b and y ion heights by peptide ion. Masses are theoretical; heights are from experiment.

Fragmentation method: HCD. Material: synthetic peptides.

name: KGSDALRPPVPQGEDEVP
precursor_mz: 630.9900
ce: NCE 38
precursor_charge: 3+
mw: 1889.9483
(116.071; 100) y1, (186.124; 4) b2, (215.139; 8) y2, (388.183; 6) b4, (511.293; 8) b10++,
(572.304; 3) b6, (623.849; 8) b12++, (652.359; 2) b13++, (716.875; 3) y13++, (716.881; 3) b14++,
(728.405; 9) b7, (774.394; 18) b15++, (838.916; 9) b16++, (1021.579; 14) b10
//

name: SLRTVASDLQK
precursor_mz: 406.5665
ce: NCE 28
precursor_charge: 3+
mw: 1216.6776
(147.113; 15) y1, (179.116; 3) b3++, (201.123; 18) b2, (229.640; 10) b4++, (275.171; 22) y2,
(279.174; 6) b5++, (295.661; 5) y5++, (314.692; 4) b6++, (331.179; 3) y6++, (357.224; 18) b3,
(388.255; 40) y3, (458.272; 51) b4, (503.282; 37) y4, (509.288; 29) y9++, (557.341; 78) b5,
(565.830; 12) y10++, (590.314; 100) y5, (628.378; 31) b6, (661.352; 72) y6, (715.410; 3) b7,
(760.420; 2) y7, (830.437; 11) b8, (943.521; 1) b9
//

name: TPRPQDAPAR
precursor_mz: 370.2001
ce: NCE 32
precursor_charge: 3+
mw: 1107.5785
(172.108; 19) y3++, (175.119; 40) y1, (178.108; 1) b3++, (199.108; 1) b2, (207.627; 1) y4++,
(246.156; 14) y2, (290.664; 1) b5++, (343.209; 76) y3, (348.177; 8) b6++, (355.209; 4) b3,
(377.696; 8) y7++, (383.696; 1) b7++, (414.246; 53) y4, (455.746; 19) y8++, (504.273; 100) y9++,
(529.273; 14) y5, (580.320; 3) b5, (657.331; 4) y6, (695.347; 20) b6, (754.384; 24) y7,
(766.384; 2) b7
//

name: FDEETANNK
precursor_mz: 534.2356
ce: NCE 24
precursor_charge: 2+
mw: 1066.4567
(147.113; 4) y1, (261.156; 7) y2, (263.103; 87) b2, (274.145; 2) y5++, (375.199; 14) y3,
(392.145; 23) b3, (403.188; 6) y7++, (446.236; 24) y4, (460.701; 2) y8++, (521.188; 14) b4,
(547.283; 55) y5, (622.235; 5) b5, (676.326; 44) y6, (693.273; 4) b6, (805.369; 100) y7,
(807.316; 2) b7, (920.396; 57) y8
//

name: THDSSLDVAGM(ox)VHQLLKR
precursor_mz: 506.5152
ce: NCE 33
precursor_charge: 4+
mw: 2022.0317
(175.119; 24) y1, (239.114; 12) b2, (303.214; 6) y2, (354.141; 6) b3, (378.662; 10) b7++,
(390.225; 8) y10+++, (397.753; 15) y6++, (416.298; 8) y3, (428.196; 4) b8++, (441.173; 7) b4,
(447.288; 8) y7++, (520.805; 7) y8++, (528.205; 25) b5, (528.296; 2) y14+++, (529.382; 7) y4,
(549.316; 69) y9++, (584.835; 100) y10++, (634.369; 25) y11++, (641.289; 9) b6, (657.441; 15) y5,
(691.882; 18) y12++, (756.316; 68) b7, (794.500; 16) y6, (855.384; 7) b8, (893.568; 6) y7
//

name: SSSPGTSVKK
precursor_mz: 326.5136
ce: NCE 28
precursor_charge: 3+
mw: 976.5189
(147.113; 36) y1, (175.071; 29) b2, (231.158; 4) y4++, (275.208; 16) y2, (281.682; 3) y5++,
(310.192; 10) y6++, (358.719; 100) y7++, (374.276; 6) y3, (402.235; 12) y8++, (461.308; 15) y4,
(562.356; 15) y5, (619.377; 58) y6, (716.430; 25) y7
//

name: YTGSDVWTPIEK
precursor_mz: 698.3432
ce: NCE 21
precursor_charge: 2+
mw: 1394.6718
(147.113; 6) y1, (265.118; 60) b2, (276.155; 6) y2, (322.140; 2) b3, (389.239; 1) y3,
(409.172; 10) b4, (486.292; 62) y4, (524.199; 18) b5, (566.288; 5) y10++, (587.340; 44) y5,
(616.812; 17) y11++, (623.267; 29) b6, (773.419; 93) y6, (809.346; 16) b7, (872.488; 23) y7,
(910.394; 19) b8, (987.515; 24) y8, (1007.447; 1) b9, (1074.547; 13) y9, (1120.531; 4) b10,
(1131.568; 100) y10, (1232.616; 13) y11, (1249.573; 5) b11
//

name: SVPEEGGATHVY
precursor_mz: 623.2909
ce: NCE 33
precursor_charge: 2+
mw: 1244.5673
(182.081; 10) y1, (187.108; 14) b2, (281.150; 11) y2, (284.160; 1) b3, (352.672; 1) y7++,
(417.193; 1) y8++, (418.208; 16) y3, (481.714; 1) y9++, (483.220; 1) b10++, (519.256; 9) y4,
(530.241; 100) y10++, (590.293; 2) y5, (647.315; 5) y6, (704.336; 22) y7, (833.379; 38) y8,
(962.421; 22) y9, (1059.474; 28) y10
//

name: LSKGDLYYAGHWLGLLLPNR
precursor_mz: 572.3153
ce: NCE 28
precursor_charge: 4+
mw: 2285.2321
(175.119; 6) y1, (193.611; 12) y3++, (201.123; 2) b2, (250.153; 4) y4++, (289.162; 2) y2,
(329.218; 1) b3, (386.215; 100) y3, (389.211; 1) b7++, (470.742; 1) b8++, (499.299; 26) y4,
(501.267; 2) b5, (502.258; 1) b13+++, (521.265; 1) b14+++, (603.301; 2) b11++, (609.859; 1) y10++,
(612.383; 13) y5, (614.351; 6) b6, (634.340; 1) y16+++, (638.370; 1) y11++, (653.348; 1) y17+++,
(673.888; 5) y12++, (696.046; 4) y18+++, (725.057; 1) y19+++, (752.883; 4) b13++, (755.420; 8) y13++,
(777.414; 8) b7, (781.394; 36) b14++, (836.952; 1) y14++, (837.936; 48) b15++, (894.478; 24) b16++,
(940.477; 1) b8, (951.007; 1) y16++, (951.020; 1) b17++, (1081.652; 1) y9, (1205.595; 1) b11
//

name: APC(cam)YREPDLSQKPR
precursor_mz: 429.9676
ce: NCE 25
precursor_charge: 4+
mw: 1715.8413
(136.589; 1) y2++, (169.097; 4) b2, (175.119; 1) y1, (200.637; 1) y3++, (264.666; 1) y4++,
(272.172; 11) y2, (308.182; 4) y5++, (314.179; 1) y8+++, (324.650; 1) b5++, (329.128; 1) b3,
(364.724; 18) y6++, (389.171; 1) b6++, (400.267; 5) y3, (409.226; 1) y10+++, (422.238; 1) y7++,
(437.697; 1) b7++, (463.581; 7) y11+++, (470.764; 5) y8++, (495.211; 4) b8++, (516.924; 48) y12+++,
(528.325; 5) y4, (549.275; 100) y13+++, (551.753; 2) b9++, (595.269; 1) b10++, (613.336; 1) y10++,
(615.357; 5) y5, (659.298; 1) b11++, (694.868; 4) y11++, (728.441; 2) y6, (774.883; 6) y12++,
(777.335; 1) b6, (843.468; 1) y7, (940.521; 1) y8, (989.415; 1) b8
//

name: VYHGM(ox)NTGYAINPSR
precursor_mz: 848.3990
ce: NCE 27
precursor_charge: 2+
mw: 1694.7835
(359.204; 15) y3, (400.198; 28) b3, (473.247; 15) y4, (586.331; 6) y5, (657.368; 7) y6,
(717.333; 100) y13++, (717.827; 23) b13++, (718.298; 6) b6, (798.865; 20) y14++, (877.453; 5) y8,
(978.500; 7) y9, (1092.543; 8) y10, (1239.579; 7) y11, (1296.600; 31) y12, (1337.594; 6) b12
//

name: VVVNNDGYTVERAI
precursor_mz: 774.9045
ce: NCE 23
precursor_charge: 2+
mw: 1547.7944
(132.102; 1) y1, (199.144; 70) b2, (203.139; 3) y2, (298.213; 28) b3, (359.240; 20) y3,
(412.255; 11) b4, (488.283; 35) y4, (526.298; 10) b5, (569.280; 2) y10++, (587.351; 18) y5,
(626.302; 18) y11++, (641.325; 12) b6, (673.839; 15) b12++, (675.836; 100) y12++, (688.399; 45) y6,
(698.347; 2) b7, (709.357; 32) b13++, (725.370; 8) y13++, (851.462; 10) y7, (861.410; 7) b8,
(908.484; 29) y8, (962.458; 3) b9, (1023.511; 20) y9, (1061.526; 4) b10, (1137.553; 22) y10,
(1190.569; 3) b11, (1251.596; 42) y11, (1346.670; 1) b12, (1350.665; 28) y12
//

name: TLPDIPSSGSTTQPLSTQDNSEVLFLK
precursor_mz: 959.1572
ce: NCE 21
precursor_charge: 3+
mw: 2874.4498
(147.113; 11) y1, (215.139; 12) b2, (260.197; 14) y2, (407.265; 17) y3, (427.219; 6) b4,
(520.349; 11) y4, (540.303; 49) b5, (596.814; 4) y10++, (619.418; 4) y5, (647.338; 11) y11++,
(690.854; 11) y12++, (795.922; 100) y14++, (811.420; 4) b8, (835.492; 5) y7, (859.952; 12) y15++,
(910.475; 9) y16++, (949.535; 14) y8, (955.473; 6) b10, (960.999; 6) y17++, (1033.026; 6) y19++,
(1056.521; 7) b11, (1064.562; 26) y9, (1076.542; 4) y20++, (1120.058; 4) y21++, (1157.568; 8) b12,
(1168.584; 82) y22++, (1192.621; 18) y10, (1285.627; 44) b13, (1293.668; 17) y11, (1331.166; 16) y25++,
(1380.701; 23) y12, (1493.785; 3) y13, (1495.764; 9) b15, (1590.837; 20) y14
//

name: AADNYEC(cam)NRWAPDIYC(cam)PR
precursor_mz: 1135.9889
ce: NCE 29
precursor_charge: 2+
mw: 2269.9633
(272.172; 11) y2, (432.202; 7) y3, (595.266; 7) y4, (708.350; 81) y5, (804.364; 14) y12++,
(920.429; 20) y7, (991.467; 15) y8, (1007.438; 100) y15++, (1094.432; 9) b9, (1177.546; 11) y9,
(1351.548; 11) b11, (1563.628; 42) b13, (1676.712; 7) b14
//